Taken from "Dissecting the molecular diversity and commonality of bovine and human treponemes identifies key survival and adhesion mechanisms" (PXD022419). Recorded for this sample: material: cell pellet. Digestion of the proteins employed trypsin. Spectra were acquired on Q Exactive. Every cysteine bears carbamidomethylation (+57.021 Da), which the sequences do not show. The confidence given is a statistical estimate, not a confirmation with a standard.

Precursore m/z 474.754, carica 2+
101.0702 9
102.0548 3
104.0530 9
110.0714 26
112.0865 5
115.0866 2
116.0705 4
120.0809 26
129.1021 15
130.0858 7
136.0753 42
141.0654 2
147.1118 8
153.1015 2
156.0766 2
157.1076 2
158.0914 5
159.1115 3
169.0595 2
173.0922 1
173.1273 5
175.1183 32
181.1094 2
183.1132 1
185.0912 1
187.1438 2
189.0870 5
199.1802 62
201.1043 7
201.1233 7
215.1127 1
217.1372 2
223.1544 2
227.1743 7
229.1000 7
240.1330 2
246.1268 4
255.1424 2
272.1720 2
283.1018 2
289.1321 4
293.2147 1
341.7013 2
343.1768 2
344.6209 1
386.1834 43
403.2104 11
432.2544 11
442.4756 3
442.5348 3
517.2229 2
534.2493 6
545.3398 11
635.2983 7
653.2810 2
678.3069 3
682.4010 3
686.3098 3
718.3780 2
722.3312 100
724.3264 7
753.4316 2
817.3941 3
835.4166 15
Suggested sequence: IISTMPMR - secure, 99%
Chemical formula: C40H73N11O11S2
Calculated mass: 947.4932 Da
Matched intensity: 60%
Source protein: Uncharacterized protein (HMPREF9195_01358, A0AA87TEW2)
Interpreted peaks: 104.05 [imm. M]; 112.09 [imm. R-NH3]; 157.11 [y1-H2O]; 158.09 [y1-NH3]; 173.13 [internal IS-CO]; 175.12 [y1]; 183.11 [internal IS-H2O]; 189.09 [internal ST]; 199.18 [a2]; 201.10 [internal MP-CO]; 201.12 [internal IS]; 227.17 [b2]; 229.10 [internal MP]; 289.13 [y2-NH3]; 386.18 [y3-NH3]; 403.21 [y3]; 517.22 [y4-NH3]; 534.25 [y4]; 635.30 [y5]; 722.33 [y6]; 817.39 [y7-H2O]; 835.42 [y7]